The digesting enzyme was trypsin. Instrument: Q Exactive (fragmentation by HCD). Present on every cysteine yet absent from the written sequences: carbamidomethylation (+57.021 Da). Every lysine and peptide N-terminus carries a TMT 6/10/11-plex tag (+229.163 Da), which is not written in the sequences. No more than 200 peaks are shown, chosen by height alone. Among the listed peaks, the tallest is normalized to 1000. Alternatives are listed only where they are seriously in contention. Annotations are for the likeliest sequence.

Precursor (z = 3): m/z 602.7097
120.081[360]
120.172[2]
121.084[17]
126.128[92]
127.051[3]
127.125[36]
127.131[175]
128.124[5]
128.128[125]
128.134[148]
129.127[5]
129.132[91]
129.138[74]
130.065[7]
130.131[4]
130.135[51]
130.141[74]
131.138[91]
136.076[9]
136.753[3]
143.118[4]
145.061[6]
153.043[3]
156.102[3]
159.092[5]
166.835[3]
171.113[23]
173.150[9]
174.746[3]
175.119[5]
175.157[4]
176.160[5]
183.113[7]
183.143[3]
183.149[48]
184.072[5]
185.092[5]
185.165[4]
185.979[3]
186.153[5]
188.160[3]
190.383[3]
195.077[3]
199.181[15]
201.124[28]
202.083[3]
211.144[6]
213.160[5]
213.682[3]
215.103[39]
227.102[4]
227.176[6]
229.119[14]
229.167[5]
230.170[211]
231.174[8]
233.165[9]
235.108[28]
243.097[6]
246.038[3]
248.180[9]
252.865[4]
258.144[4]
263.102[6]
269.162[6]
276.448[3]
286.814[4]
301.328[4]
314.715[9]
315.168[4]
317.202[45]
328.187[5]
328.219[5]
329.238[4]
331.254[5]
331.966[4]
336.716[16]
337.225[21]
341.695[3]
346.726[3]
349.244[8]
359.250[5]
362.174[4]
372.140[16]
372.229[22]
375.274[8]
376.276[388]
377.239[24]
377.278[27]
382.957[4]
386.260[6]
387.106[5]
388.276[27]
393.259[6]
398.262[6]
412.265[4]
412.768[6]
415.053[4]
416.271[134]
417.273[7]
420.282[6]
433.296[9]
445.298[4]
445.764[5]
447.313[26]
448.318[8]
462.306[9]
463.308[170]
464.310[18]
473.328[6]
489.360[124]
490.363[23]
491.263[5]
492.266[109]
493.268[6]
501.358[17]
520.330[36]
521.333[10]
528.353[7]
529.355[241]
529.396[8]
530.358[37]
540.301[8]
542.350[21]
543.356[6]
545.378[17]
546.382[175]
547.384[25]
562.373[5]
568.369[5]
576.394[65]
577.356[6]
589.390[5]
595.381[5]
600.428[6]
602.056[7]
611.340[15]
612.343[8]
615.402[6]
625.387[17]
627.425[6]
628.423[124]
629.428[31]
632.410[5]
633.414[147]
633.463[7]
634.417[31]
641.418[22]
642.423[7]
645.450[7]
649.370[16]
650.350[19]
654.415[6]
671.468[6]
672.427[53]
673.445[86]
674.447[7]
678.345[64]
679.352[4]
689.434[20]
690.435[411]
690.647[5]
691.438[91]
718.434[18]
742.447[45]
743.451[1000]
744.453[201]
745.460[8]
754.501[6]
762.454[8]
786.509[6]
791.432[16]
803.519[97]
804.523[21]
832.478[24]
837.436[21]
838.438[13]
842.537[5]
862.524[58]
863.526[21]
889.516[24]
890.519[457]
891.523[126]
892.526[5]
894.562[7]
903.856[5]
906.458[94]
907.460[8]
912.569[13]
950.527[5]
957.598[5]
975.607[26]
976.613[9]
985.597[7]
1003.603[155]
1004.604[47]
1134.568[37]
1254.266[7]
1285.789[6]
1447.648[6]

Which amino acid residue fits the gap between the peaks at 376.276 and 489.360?
The distance between the peaks is 113.084, which fits the residue mass of leucine or isoleucine (L/I), 113.084.

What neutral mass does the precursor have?
The value is 1805.107 Da, the product of (m/z − 1.00728) and 3.

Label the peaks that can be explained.
120.081 immonium F
121.084 immonium F isotope
126.128 reporter ion
127.051 GS-H2O internal
127.125 reporter ion
127.131 reporter ion
128.124 reporter ion
128.128 reporter ion
128.134 reporter ion
129.127 reporter ion
129.132 reporter ion
129.138 reporter ion
130.131 reporter ion
130.135 reporter ion
130.141 reporter ion
131.138 reporter ion
143.118 IG-CO internal
145.061 GS internal
171.113 IG internal
184.072 GSG-H2O internal
185.165 VL-CO internal
199.181 LI-CO internal
202.083 GSG internal
213.160 VL internal
215.103 VD internal
227.176 LI internal
230.170 cleaved tag
231.174 cleaved tag isotope
235.108 DF-CO internal
258.144 IGS internal
263.102 DF internal
315.168 IGSG internal
317.202 b1
328.187 LVD internal
336.716 y5-H2O 2+
359.250 y1-NH3
362.174 VDF internal
376.276 y1
377.278 y1 isotope
388.276 a2
393.259 y6-H2O 2+
398.262 b2-H2O
416.271 b2
417.273 b2 isotope
489.360 y2
490.363 y2 isotope
501.358 a3
529.355 b3
530.358 b3 isotope
546.382 y3
547.384 y3 isotope
600.428 a4
615.402 y4-H2O
628.423 b4
629.428 b4 isotope
633.414 y4
634.417 y4 isotope
672.427 y5-H2O
690.435 y5
691.438 y5 isotope
743.451 b5
744.453 b5 isotope
745.460 b5 2nd isotope
803.519 y6
804.523 y6 isotope
862.524 a6
863.526 a6 isotope
890.519 b6
891.523 b6 isotope
892.526 b6 2nd isotope
975.607 a7
976.613 a7 isotope
985.597 b7-H2O
1003.603 b7
1004.604 b7 isotope

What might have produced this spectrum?
SVLVDFLIGSGLK 99%

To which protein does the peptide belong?
Inositol-3-phosphate synthase 1 (ISYNA1, Q9NPH2), residues 313 to 325.